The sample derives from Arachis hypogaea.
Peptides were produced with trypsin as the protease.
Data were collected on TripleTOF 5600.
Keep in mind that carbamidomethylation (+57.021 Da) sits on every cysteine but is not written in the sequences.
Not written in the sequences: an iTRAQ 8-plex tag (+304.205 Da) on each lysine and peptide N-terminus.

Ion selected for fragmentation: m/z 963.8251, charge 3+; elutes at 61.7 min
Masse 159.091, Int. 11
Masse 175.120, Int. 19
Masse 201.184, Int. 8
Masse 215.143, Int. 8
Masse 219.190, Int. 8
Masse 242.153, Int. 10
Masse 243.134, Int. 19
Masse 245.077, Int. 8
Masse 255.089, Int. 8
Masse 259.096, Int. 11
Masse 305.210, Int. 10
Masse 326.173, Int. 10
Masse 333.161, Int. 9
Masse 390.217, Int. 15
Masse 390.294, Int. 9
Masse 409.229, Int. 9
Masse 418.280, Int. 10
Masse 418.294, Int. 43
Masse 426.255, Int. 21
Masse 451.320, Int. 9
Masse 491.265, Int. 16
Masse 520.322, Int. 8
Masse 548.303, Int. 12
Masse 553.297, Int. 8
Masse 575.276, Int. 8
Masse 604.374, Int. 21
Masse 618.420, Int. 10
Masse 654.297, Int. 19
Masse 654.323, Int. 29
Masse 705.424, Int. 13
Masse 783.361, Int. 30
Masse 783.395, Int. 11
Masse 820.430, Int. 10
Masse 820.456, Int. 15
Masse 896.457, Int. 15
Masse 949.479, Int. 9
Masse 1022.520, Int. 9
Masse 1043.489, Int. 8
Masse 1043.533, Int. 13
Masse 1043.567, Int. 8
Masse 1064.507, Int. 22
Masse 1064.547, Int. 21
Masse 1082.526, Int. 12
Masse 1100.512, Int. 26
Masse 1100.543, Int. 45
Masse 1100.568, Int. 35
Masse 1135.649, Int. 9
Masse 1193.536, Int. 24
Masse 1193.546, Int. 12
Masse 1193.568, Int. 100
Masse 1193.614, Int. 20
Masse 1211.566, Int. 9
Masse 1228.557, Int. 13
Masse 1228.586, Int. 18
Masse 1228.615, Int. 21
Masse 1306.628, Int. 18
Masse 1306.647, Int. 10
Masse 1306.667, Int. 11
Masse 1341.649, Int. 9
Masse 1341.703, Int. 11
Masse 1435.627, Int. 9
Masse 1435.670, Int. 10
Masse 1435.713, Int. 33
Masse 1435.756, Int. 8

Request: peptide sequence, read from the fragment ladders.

At charge 3+, a precursor m/z of 963.8251 gives a neutral mass of 2888.453 Da.

y ladder, read from the C-terminal end, beginning with water plus a proton (19.018):
y1 175.120: +156.102 = R
y3 390.217: +215.097 = a gap that fits N + T, or Q + S (order open)
y4 491.265: +101.048 = T
y5 654.323: +163.058 = Y
y6 783.361: +129.038 = E
y7 896.457: +113.096 = L/I
y8 1043.533: +147.076 = F
y9 1100.543: +57.010 = G
y10 1228.586: +128.043 = Q
Last y ion to whole peptide (MH+): 1660.87 = a stretch of undetermined residues

Starting from a proton (1.007), the b series reads from the N-terminus:
b1 418.294: +417.287 = L/I with the terminal +304.21
b2 604.374: +186.080 = W
b3 705.424: +101.050 = T
b4 820.456: +115.032 = D
b5 949.479: +129.023 = E
b6 1064.507: +115.028 = D
b7 1193.568: +129.061 = E
b8 1306.647: +113.079 = L/I
b9 1435.670: +129.023 = E

From b 1435.670, y 1228.586 and the neutral mass: 226.21 = a stretch of undetermined residues

What the steps support is LWTDEDELE(226.21 Da)QGFLEYT(215.097 Da)R; they leave the rest open. Mass does not tell L from I, so L stands for either.

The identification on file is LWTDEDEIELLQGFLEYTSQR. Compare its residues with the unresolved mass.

LL weighs 226.168, for the gap of 226.21.
SQ weighs 215.091, for the gap of 215.097.
Whole peptide: calculated 2888.439 Da, measured 2888.453.

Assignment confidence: very high, 99%
Ion assignments:
- imm. W, 159.091
- y1, 175.120
- int LQ, 242.153
- int EI, 243.134
- int DE, 245.077
- y3, 390.217
- b1, 418.294
- y4, 491.265
- b2, 604.374
- y5, 654.323
- b3, 705.424
- y6, 783.361
- y13-H2O++, 783.395
- b4, 820.456
- y7, 896.457
- b5, 949.479
- y8, 1043.533
- b6, 1064.507
- y9-H2O, 1082.526
- y9, 1100.543
- b7, 1193.568
- y10-NH3, 1211.566
- y10, 1228.586
- b8, 1306.647
- y11, 1341.703
- b9, 1435.670